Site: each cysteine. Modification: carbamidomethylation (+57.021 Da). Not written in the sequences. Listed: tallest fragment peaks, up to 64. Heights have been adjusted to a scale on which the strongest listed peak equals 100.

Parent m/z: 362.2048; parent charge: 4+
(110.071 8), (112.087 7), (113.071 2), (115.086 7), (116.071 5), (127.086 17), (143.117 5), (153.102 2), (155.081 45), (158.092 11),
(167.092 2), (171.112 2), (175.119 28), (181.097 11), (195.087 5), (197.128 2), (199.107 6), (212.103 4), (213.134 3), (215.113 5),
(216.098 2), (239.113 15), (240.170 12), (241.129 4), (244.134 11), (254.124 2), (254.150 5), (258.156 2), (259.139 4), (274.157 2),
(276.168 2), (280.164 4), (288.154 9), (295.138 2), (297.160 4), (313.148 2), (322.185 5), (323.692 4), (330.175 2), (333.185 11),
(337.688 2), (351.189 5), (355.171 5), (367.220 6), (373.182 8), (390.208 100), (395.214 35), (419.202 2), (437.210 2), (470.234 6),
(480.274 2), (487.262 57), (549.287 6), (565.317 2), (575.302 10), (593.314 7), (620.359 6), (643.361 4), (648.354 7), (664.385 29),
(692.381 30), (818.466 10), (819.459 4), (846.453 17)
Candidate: RTHPTVPGIPGGTR [very strong, 99%]
PTMs: none
Taxon: Homo sapiens
Measured neutral mass: 1444.790 Da
Stretches of unproven order: R1-T2, P4-T5, P7-G8
Peak identities: 175.119: y1, 276.168: y2, 333.185: y3, 390.208: y4, 487.262: y5, 244.134: y5++, 258.156: b2, 395.214: b3, 593.314: b5, 297.160: b5++, 692.381: b6, 846.453: b8, 480.274: b9++, 158.092: y1-NH3, 259.139: y2-NH3, 373.182: y4-NH3, 470.234: y5-NH3, 241.129: b2-NH3, 575.302: b5-H2O, 288.154: b5-H2O++, 337.688: b6-H2O++, 367.220: a3, 565.317: a5, 664.385: a6, 818.466: a8, 127.086: internal-PG-CO, 143.117: internal-GI-CO, 155.081: internal-PG, 171.112: internal-GI, 181.097: internal-PT-H2O, 197.128: internal-VP, 199.107: internal-PT, 212.103: internal-PGG, 216.098: internal-GGT, 239.113: internal-TH, 254.150: internal-VPG, 313.148: internal-PGGT, 437.210: internal-THPT, 110.071: imm. H, 112.087: imm. R-NH3

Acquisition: Source species: Homo sapiens. The protease here was trypsin. MS/MS on Q Exactive, fragmentation by HCD.